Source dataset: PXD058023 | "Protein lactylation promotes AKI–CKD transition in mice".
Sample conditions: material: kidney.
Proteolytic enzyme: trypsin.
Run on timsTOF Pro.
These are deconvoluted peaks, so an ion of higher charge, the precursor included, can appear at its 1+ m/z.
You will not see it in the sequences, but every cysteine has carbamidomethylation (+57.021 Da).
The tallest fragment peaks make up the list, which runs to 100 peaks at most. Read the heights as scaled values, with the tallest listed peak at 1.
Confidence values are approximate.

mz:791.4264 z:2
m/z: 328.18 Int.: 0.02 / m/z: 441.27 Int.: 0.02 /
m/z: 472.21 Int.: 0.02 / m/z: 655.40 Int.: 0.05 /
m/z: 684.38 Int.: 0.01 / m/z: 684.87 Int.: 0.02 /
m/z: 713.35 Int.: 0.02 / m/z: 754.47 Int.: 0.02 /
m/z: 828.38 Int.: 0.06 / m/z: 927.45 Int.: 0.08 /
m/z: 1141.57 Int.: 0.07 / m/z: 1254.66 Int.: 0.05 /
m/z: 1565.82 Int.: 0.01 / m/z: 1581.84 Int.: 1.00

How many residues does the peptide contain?
Residue count: 12.

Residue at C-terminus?
It is arginine (R).

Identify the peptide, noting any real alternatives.
DVIIK(+86.04)VDQICHR, 90%

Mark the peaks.
328.18 -> b3 | 441.27 -> b4 | 472.21 -> y3 | 655.40 -> b5 | 684.38 -> y10(2+) | 713.35 -> y5 | 754.47 -> b6 | 828.38 -> y6 | 927.45 -> y7 | 1141.57 -> y8 | 1254.66 -> y9 | 1581.84 -> prec

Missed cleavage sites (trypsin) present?
No missed cleavages.

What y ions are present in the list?
y3, y5, y6, y7, y8, y9 and y10.